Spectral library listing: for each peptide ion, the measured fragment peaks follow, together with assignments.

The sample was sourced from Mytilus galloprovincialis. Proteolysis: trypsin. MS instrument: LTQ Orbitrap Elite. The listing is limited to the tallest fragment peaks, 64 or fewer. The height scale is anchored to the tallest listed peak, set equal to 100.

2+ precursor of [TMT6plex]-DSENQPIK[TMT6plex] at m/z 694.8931
173.149 2
175.118 2
176.160 1
186.153 3
188.160 2
209.092 1
217.082 1
222.157 2
229.166 2
230.170 28 tag ion
232.140 1
243.109 1
251.247 29
253.242 27
253.254 100
255.261 43
257.255 32
259.262 18
259.275 9
261.269 25
273.212 5
286.341 1
345.197 11 b1
349.304 1
376.276 15 y1
404.234 5 a2
432.230 4 b2
432.295 2
489.359 3 y2
533.278 6 a3
546.841 1
561.272 11 b3
586.412 22 y3
591.315 2
611.649 1
647.320 6 a4
649.728 1
675.315 18 b4
692.341 10
697.443 3 y4-NH3
757.364 1
775.378 17 a5
803.374 20 b5
828.509 2 y5
838.377 1
872.122 1
900.417 2
985.504 2
987.662 1
1013.503 2 b7
1044.584 2 y7
1202.390 1
1212.987 1
1215.627 2
1217.619 3
1231.647 4
1233.645 4
1234.657 7
1326.089 2
Confidence: very high, 99%

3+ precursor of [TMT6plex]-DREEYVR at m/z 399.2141
102.055 28 immonium E
110.071 25
112.087 17 immonium R-NH3
115.087 15
116.071 12
136.076 74 immonium Y
158.093 21 y1-NH3
175.119 100 y1
230.170 34 tag ion
235.144 13
247.108 6
251.153 15 b2^2+
253.242 41
253.254 46
255.248 57
255.261 34
257.161 19 y2-NH3
257.255 35
259.094 6 int(EE)
259.140 6
259.188 7
259.262 35
259.275 34
265.119 6
273.213 12
274.187 39 y2
276.167 7
301.677 12
344.213 8
345.198 32 b1
362.224 36
376.276 10
389.250 8
437.251 54 y3
444.574 52
447.231 6
456.277 18
459.277 10
483.737 6
484.272 28 b2-NH3
504.277 8
548.283 19 y4-H2O
566.293 32 y4
575.315 7
585.320 12
605.265 7
613.316 24 b3-NH3
630.339 10 b3
659.315 7
677.325 8 y5-H2O
695.337 36 y5
705.322 10
731.388 45 a4
742.356 7 b4-NH3
759.383 67 b4
767.323 6
829.377 8
834.403 15 y6-NH3
851.437 18 y6
894.451 44
922.435 9
1037.492 13
1040.514 23
1195.626 16 precursor
Confidence: very high, 99%

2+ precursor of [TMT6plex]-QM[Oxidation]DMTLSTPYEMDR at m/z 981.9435
116.071 7
158.092 8 y1-NH3
173.149 9
175.119 78 y1
186.153 9
188.160 7
230.170 86 tag ion
233.128 26
247.196 8
253.242 62
253.254 74
255.248 100
255.261 77
257.255 37
259.262 25
259.274 39
261.123 20
273.119 17 y2-NH3
273.212 25
293.113 6
330.234 51 a1
358.228 39 b1
390.166 30 int(PYE)
404.159 5 y3-NH3
421.186 23 y3
441.266 5 b2-CH4SO
501.299 6
502.281 13
521.204 5 int(PYEM)
550.228 5 y4
556.292 44 b3-CH4SO
620.291 8 b3
636.232 9 int(PYEMD)
687.334 15 b4-CH4SO
744.351 5
751.324 5 b4
788.381 22 b5-CH4SO
793.318 18 y6-NH3
810.344 31 y6
901.465 9 b6-CH4SO
907.412 5
970.486 6
988.498 11 b7-CH4SO
998.426 11 y8
1071.536 6
1089.531 5
1111.509 16 y9
1112.494 5
1212.536 12
1266.567 37
1299.576 6
1343.594 34 y11
1412.590 7
1458.625 15 y12
1541.665 14 y13-CH4SO
1584.631 7
1669.682 7
1699.696 6
1724.714 5
1726.707 5
1741.755 20
1743.750 17
1745.736 8
1898.857 11
Confidence: very high, 99%

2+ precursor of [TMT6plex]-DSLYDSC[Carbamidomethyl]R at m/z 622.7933
101.070 5
112.087 7 immonium R-NH3
116.070 6
120.081 17
133.043 17 immonium C(cam)
136.076 53 immonium Y
141.102 13
158.092 14 y1-NH3
173.129 6
173.149 5
175.119 36 y1
188.160 6
204.134 11
220.075 7
230.170 56 tag ion
248.070 11
253.242 78
253.254 67
255.248 100
255.261 64
257.255 55
259.262 55
259.275 61
273.212 17
277.113 6
279.098 8
305.182 6
318.123 22 y2-NH3
331.173 5
335.150 7 y2
344.213 9
345.197 26 b1
371.192 5
376.276 6
404.171 5 y3-H2O
404.234 12 a2
405.155 9 y3-NH3
417.265 6
422.182 77 y3
432.229 39 b2
444.269 11
517.318 23 a3
520.181 8 y4-NH3
537.207 7 y4
545.314 53 b3
580.328 6
608.323 14
665.347 52
680.378 6 a4
693.934 5
700.269 8 y5
708.378 20 b4
784.419 20
812.408 9
823.403 41 b5
829.439 5
888.587 12
900.388 38 y7
1015.405 5
1069.421 7
1072.431 7
1086.443 6
1087.450 19
1089.459 28
Confidence: very high, 99%

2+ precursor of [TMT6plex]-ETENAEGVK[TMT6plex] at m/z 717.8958
158.092 1
173.149 3
175.119 4
175.156 1
186.153 5
188.159 6
219.147 2
229.166 2
230.170 50 tag ion
231.098 1
253.241 73
253.254 48
255.248 100
255.261 57
257.161 1
257.267 39
259.274 60
311.238 1
331.094 2
331.218 12 a1
345.139 2 int(TEN)
351.311 3
359.213 16 b1
376.276 18 y1
387.271 2
416.176 1 int(TENA)
416.233 2
432.265 4 a2
441.312 2
460.260 8 b2
475.343 4 y2
532.365 14 y3
561.308 6 a3
589.303 12 b3
606.325 2
661.408 7 y4
675.350 6 a4
703.345 16 b4
732.444 7 y5
746.390 6 a5
774.383 9 b5
829.451 1
846.488 6 y6
875.431 4 a6
903.425 11 b6
943.416 1 b7-NH3
960.448 13 b7
975.520 2
1031.523 2 a8
1032.513 2
1041.496 1 b8-H2O
1059.519 3 b8
1060.502 2
1076.581 2 y8
1205.601 3
1259.626 2
1260.620 3
1262.642 3
1276.658 4
1277.655 11
1279.665 17
1281.646 2
1417.755 4
1434.784 14 precursor
Confidence: very high, 99%